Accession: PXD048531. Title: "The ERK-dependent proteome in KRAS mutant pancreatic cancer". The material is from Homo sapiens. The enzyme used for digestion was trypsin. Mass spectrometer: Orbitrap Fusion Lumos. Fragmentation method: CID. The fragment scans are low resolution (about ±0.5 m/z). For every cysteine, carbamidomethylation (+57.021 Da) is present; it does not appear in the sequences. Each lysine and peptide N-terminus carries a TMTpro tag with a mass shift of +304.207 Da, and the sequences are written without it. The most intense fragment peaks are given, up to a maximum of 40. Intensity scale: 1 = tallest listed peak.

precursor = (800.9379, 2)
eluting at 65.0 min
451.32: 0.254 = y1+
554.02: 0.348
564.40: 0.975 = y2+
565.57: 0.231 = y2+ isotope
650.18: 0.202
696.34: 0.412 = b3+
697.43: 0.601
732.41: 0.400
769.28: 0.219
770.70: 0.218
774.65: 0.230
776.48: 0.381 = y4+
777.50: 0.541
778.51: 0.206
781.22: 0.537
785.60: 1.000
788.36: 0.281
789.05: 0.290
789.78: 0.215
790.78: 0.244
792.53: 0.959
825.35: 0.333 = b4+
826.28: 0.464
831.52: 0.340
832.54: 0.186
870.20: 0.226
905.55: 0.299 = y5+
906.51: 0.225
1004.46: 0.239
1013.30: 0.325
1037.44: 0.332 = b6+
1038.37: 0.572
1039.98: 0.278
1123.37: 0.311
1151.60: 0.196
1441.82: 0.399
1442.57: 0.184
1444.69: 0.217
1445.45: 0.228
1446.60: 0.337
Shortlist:
#1 FEDEPDLK | very likely, 95%
Modifications: only the fixed ones | Elemental formula: C60[13C]14H115N11[15N]4O23 | Mass error: -1.8 ppm | Intensity explained: 22% | Protein match: Sorting nexin-7 (SNX7, Q9UNH6) | Organism: Homo sapiens | Residues the ladder does not order: F1-D3, P5-D6